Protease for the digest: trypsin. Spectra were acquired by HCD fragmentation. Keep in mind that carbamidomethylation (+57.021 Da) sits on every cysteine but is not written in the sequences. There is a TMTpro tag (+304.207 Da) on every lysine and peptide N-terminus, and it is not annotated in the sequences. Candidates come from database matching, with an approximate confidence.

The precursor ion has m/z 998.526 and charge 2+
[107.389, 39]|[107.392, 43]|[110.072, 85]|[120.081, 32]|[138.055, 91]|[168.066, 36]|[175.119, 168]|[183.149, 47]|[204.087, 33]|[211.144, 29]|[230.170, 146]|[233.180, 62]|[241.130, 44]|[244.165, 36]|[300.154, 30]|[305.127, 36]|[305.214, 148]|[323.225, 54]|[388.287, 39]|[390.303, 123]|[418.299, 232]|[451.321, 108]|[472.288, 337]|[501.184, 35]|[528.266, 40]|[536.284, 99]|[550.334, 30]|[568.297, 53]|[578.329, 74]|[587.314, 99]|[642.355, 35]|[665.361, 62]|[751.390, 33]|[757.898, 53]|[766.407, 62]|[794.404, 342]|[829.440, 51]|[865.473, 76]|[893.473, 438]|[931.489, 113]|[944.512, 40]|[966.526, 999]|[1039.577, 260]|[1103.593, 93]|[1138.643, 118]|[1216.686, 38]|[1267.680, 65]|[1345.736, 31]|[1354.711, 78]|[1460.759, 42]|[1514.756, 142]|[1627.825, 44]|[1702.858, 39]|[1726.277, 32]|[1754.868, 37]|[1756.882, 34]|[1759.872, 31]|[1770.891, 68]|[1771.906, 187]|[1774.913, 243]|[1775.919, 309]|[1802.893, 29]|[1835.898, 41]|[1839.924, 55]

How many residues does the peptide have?
14 residues.

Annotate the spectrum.
175.119,y1
305.127,y2-NH3
305.214,whole tag
390.303,a1
418.299,b1
472.288,y4-CH4SO
536.284,y4
550.334,a2
568.297,internal PILED
578.329,b2
587.314,y5-CH4SO
665.361,b3
766.407,a4
794.404,b4
829.440,y7-CH4SO
865.473,a5
893.473,b5
966.526,precursor-CH4SO++
1039.577,y9-CH4SO
1138.643,y10-CH4SO
1216.686,b8
1345.736,b9
1460.759,b10
1514.756,y13-CH4SO

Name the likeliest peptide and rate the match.
LCSEVPILEDTLM[Oxidation]R (secure, 99%)